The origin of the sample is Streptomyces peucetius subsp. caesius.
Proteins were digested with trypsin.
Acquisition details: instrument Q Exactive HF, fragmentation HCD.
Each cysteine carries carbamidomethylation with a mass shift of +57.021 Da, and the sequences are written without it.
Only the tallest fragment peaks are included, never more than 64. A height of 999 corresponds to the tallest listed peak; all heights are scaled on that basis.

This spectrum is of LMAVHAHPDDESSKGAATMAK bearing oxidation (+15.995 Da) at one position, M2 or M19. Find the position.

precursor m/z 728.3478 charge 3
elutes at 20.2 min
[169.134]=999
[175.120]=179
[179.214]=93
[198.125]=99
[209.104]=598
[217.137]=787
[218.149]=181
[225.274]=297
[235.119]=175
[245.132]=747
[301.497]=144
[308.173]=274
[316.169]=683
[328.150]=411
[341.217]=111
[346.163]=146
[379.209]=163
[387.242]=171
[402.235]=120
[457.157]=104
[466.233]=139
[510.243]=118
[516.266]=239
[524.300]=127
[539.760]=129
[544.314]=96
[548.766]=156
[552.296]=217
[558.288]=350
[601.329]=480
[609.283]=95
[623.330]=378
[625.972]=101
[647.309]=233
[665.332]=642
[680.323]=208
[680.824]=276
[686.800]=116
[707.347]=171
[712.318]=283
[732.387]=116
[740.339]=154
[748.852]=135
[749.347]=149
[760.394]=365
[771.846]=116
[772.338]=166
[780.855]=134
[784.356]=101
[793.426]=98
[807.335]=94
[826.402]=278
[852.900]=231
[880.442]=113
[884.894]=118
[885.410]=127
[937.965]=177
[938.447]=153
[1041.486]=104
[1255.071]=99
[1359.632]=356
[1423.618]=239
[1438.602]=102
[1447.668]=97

Localized to M19: LMAVHAHPDDESSKGAATM(ox)AK. For b2 at 245.132, b6 at 623.330 and y7 at 665.332, M19 gives a match and placement on M2 gives none.

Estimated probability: 0.99
Assigned peaks: 209.10 -> int HA, 217.14 -> a2, 218.15 -> y2, 235.12 -> int HP, 245.13 -> b2, 308.17 -> int AVH, 316.17 -> b3, 346.16 -> int HAH, 379.21 -> int AVHA, 402.24 -> y4-CH4SO, 457.16 -> int PDDE, 466.23 -> y4, 524.30 -> a5, 539.76 -> y11-H2O 2+, 548.77 -> y11 2+, 552.30 -> b5, 601.33 -> y7-CH4SO, 623.33 -> b6, 647.31 -> y7-H2O, 665.33 -> y7, 680.32 -> y14-CH4SO 2+, 680.82 -> y14-CH4SO 2+ isotope, 686.80 -> b13-H2O 2+, 712.32 -> y14 2+, 748.85 -> y15-CH4SO 2+, 749.35 -> y15-CH4SO 2+ isotope, 760.39 -> b7, 771.85 -> y15-H2O 2+, 772.34 -> y15-NH3 2+, 780.86 -> y15 2+, 793.43 -> y8, 852.90 -> y17-CH4SO 2+, 880.44 -> y9, 884.89 -> y17 2+, 1359.63 -> y14-CH4SO, 1423.62 -> y14